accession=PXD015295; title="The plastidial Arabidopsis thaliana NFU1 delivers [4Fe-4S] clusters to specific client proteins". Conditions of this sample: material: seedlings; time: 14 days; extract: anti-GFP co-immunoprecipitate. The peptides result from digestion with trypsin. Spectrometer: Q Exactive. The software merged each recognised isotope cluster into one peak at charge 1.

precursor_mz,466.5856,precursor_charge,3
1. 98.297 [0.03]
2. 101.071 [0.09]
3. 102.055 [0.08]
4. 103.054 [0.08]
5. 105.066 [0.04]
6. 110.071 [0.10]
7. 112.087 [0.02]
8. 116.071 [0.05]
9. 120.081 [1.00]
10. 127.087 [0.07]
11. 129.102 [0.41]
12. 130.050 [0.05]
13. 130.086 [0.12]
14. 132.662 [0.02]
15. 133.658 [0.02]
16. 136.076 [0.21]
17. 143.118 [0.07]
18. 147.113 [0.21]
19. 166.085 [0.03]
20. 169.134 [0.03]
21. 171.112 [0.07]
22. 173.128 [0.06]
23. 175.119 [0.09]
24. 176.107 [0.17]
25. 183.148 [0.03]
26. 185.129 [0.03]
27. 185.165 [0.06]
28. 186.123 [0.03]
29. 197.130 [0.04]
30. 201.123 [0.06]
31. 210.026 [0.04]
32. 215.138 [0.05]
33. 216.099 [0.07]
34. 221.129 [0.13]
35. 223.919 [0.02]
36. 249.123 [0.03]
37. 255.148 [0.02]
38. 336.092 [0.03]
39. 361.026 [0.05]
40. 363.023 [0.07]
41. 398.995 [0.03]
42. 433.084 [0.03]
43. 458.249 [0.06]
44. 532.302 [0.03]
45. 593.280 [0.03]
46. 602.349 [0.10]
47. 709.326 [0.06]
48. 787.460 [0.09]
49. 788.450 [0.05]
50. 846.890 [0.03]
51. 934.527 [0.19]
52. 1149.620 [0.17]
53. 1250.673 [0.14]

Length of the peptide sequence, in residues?
It has 13 residues.

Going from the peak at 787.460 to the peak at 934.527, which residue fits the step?
The distance between the peaks is 147.067, which fits the residue mass of phenylalanine (F), 147.068.

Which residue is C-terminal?
Lysine (K)

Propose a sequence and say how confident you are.
FTSQFGKGELGVK (very strong)

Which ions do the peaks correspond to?
147.113 → y1
602.349 → y6
787.460 → y8
934.527 → y9
1149.620 → y11
1250.673 → y12
249.123 → b2
129.102 → y1-H2O
130.086 → y1-NH3
593.280 → b5-H2O
221.129 → a2
143.118 → int(LG-CO)
171.112 → int(LG)
186.123 → int(GK)
216.099 → int(SQ)
101.071 → imm(Q)
102.055 → imm(E)
120.081 → imm(F)

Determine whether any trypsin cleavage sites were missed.
The count is 1, after K7.

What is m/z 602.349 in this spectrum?
You are looking at y6 at m/z 602.349, which corresponds to the last 6 residues (GELGVK), charge 1+.

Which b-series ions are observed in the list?
b2.